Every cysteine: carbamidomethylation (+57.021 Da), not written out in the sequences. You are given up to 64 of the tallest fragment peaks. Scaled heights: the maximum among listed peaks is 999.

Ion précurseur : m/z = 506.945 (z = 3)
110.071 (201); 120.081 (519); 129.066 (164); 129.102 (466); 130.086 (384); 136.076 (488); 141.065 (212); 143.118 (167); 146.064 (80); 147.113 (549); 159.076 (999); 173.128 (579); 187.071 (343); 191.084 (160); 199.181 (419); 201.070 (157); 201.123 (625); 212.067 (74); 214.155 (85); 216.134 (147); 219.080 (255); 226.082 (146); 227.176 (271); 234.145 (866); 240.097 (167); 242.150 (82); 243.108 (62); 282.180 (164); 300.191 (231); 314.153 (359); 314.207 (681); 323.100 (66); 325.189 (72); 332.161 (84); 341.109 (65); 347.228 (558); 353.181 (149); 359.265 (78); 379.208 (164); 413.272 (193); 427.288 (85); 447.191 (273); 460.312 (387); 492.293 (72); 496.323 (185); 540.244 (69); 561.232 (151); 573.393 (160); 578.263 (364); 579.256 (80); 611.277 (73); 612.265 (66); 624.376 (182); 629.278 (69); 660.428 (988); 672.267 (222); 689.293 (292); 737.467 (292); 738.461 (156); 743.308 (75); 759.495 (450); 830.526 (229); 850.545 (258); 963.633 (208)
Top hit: MSLDNQAVSILISK
Posterior probability: 99%
Chemical formula: C65H115N17O22S
Monoisotopic mass: 1517.8123 Da
Explained intensity: 51%
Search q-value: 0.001
Order taken from the database: M1-S2
Fragment annotation: 129.102: y1-18, 130.086: y1-17, 147.113: y1, 191.084: a2, 201.070: b2-18, 216.134: y2-18, 219.080: b2, 234.145: y2, 282.180: internal VSI-18, 300.191: internal VSI, 314.153: b3-18, 314.207: internal SIL, 332.161: b3, 347.228: y3, 413.272: internal VSIL, 427.288: internal SILI, 447.191: b4, 460.312: y4, 561.232: b5, 573.393: y5, 660.428: y6, 672.267: b6-17, 689.293: b6, 743.308: b7-17, 759.495: y7, 830.526: y8
Probably mixed in: DAQQLLIIQHLVK/3 at m/z 506.97, with 187.071: b2, 359.265: y3, 496.323: y4, 737.467: y6, 850.545: y7, 963.633: y8

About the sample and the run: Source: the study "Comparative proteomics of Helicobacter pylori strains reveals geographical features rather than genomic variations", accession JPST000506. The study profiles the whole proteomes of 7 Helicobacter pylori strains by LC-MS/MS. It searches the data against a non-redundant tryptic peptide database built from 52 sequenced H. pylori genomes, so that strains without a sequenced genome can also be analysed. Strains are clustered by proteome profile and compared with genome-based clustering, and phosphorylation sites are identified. Sample details: organism: Helicobacter pylori. The digesting enzyme was trypsin.